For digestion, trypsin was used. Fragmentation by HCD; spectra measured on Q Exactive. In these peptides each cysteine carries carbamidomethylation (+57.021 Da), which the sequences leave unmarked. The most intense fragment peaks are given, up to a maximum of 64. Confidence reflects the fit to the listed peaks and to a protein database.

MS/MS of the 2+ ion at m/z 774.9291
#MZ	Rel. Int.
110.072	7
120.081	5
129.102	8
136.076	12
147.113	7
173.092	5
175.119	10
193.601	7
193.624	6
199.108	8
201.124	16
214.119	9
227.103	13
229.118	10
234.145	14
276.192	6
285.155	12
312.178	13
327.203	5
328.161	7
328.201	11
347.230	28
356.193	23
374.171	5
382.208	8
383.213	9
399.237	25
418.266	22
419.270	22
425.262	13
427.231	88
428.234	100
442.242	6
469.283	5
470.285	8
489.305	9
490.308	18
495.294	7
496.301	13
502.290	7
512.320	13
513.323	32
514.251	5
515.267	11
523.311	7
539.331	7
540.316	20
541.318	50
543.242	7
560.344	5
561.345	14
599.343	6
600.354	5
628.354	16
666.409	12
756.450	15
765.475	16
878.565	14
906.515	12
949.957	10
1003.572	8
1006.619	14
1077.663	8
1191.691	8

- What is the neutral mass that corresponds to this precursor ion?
  Applying (m/z − 1.00728) × 2 yields 1547.844 Da.

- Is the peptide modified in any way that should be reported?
  No.

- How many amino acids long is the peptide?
  Number of residues: 13.

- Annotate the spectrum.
  175.12 [y1], 312.18 [y2], 425.26 [y3], 666.41 [y5], 765.48 [y6], 878.57 [y7], 1006.62 [y8], 1077.66 [y9], 539.33 [y9 2+], 1191.69 [y10], 229.12 [b2], 543.24 [b5], 495.29 [y8-NH3 2+], 201.12 [a2], 110.07 [imm H]

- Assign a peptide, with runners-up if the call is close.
  DLENAQLVQILHR
ID confidence: confident, 99%